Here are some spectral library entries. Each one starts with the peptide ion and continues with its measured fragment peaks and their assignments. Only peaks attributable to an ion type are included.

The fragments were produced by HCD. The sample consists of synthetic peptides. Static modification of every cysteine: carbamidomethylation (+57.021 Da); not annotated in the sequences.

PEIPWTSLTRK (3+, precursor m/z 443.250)
[604.38,1000] "y5"
[227.10,936] "b2"
[340.19,642] "b3"
[705.43,512] "y6"
[159.09,483] "imm. W"
[404.26,439] "y3"
[517.35,394] "y4"
[494.78,382] "y8^2+"
[199.11,301] "a2"
[284.14,301] "internal PW"
[256.15,271] "internal PW-28"
[437.24,216] "b4"
[302.69,192] "y5^2+"
[215.14,117] "internal LT"
[595.32,110] "a5"
[485.78,106] "y8-18^2+"
[353.22,94] "y6^2+"
[891.51,81] "y7"
[623.32,79] "b5"
[367.18,76] "internal PWT-18"
[385.19,74] "internal PWT"
[587.36,67] "y5-17"
[259.18,67] "y4^2+"
[409.25,64] "a4"
[458.27,60] "internal SLTR"
[344.21,58] "y6-18^2+"
Conf.: very high, 99%

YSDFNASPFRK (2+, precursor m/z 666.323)
[634.37,1000] "y5"
[547.34,853] "y4"
[819.45,819] "y7"
[657.81,794] "parent-17^2+"
[705.40,755] "y6"
[136.08,694] "imm. Y"
[584.79,643] "y10^2+"
[366.13,586] "b3"
[541.28,562] "y9^2+"
[657.32,539] "parent-18^2+"
[483.76,508] "y8^2+"
[1081.54,394] "y9"
[966.52,349] "y8"
[223.11,343] "a2"
[251.10,300] "b2"
[485.20,272] "a4"
[348.12,253] "b3-18"
[1168.58,195] "y10"
[698.28,138] "b6"
[627.24,108] "b5"
[802.42,101] "y7-17"
[513.20,92] "b4"
[610.21,87] "b5-17"
[681.25,86] "b6-17"
[1064.52,76] "y9-17"
[576.28,76] "y10-17^2+"
[147.11,72] "y1"
[303.21,70] "y2"
[120.08,68] "imm. F"
[377.15,66] "internal DFN"
[1185.53,63] "b10"
[575.79,63] "y10-18^2+"
Conf.: very high, 99%

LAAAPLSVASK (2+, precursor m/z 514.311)
[701.42,1000] "y7"
[185.13,688] "b2"
[256.17,649] "b3"
[843.49,605] "y9"
[157.13,509] "a2"
[351.21,350] "y7^2+"
[772.46,234] "y8"
[914.53,230] "y10"
[491.28,188] "y5"
[211.14,175] "internal PL"
[173.13,122] "internal LS-28"
[201.12,118] "internal LS"
[129.10,100] "y1-18"
[305.18,93] "y3"
[299.21,90] "a4"
[468.28,85] "internal PLSVA"
[147.11,83] "y1"
[327.20,83] "b4"
[183.15,82] "internal PL-28"
[214.12,67] "internal AAA"
[143.08,65] "internal AA"
[604.37,62] "y6"
[404.25,61] "y4"
Conf.: very high, 99%